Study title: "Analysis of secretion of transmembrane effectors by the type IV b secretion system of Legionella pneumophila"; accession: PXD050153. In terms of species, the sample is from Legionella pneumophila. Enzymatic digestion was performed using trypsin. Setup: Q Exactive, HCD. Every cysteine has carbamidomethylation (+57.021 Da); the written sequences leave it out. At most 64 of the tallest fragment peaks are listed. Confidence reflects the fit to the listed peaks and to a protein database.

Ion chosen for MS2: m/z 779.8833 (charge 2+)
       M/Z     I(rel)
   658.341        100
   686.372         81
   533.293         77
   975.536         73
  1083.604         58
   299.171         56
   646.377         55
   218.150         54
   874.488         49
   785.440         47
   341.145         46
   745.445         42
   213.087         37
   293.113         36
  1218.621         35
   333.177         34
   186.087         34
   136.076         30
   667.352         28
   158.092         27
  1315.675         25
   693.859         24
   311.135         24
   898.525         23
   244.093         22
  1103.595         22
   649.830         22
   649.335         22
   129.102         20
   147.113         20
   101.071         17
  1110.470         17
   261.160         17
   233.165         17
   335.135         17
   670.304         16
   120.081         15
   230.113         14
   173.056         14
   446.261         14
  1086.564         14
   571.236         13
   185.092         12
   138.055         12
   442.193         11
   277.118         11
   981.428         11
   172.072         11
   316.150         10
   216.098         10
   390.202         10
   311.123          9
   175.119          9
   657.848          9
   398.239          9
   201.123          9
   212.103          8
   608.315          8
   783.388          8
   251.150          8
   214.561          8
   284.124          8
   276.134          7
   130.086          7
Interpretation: GDAPN[Deamidated]QTEVISLDAK
Chance of being right: 0.95
Other candidates: none close
Modified residues: deamidation on N5
Formula: C65H107N17O27
Calculated mass: 1557.7522 Da
Precursor error: -0.1 ppm
Intensity explained: 59%
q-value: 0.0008
Observed mass: 1557.752 Da
Residues whose order the peaks leave open: G1-D2
Peak assignments: imm. Q = 101.071; y1-H2O = 129.102; y1-NH3 = 130.086; y1 = 147.113; b2 = 173.056; int PN[Deamidated]-CO = 185.092; y2-NH3 = 201.123; int QT-H2O = 212.103; int PN[Deamidated] = 213.087; a3 = 216.098; y2 = 218.150; int QT = 230.113; b3 = 244.093; int DAP = 284.124; y3-NH3 = 316.150; y3 = 333.177; b4 = 341.145; int PN[Deamidated]QT = 442.193; y4 = 446.261; y5 = 533.293; int PN[Deamidated]QTE = 571.236; y6 = 646.377; y12-H2O(2+) = 649.335; y12-NH3(2+) = 649.830; y12(2+) = 658.341; int PN[Deamidated]QTEV = 670.304; y13(2+) = 693.859; y7 = 745.445; y8 = 874.488; y9 = 975.536; y10-NH3 = 1086.564; y10 = 1103.595; y11 = 1218.621; y12 = 1315.675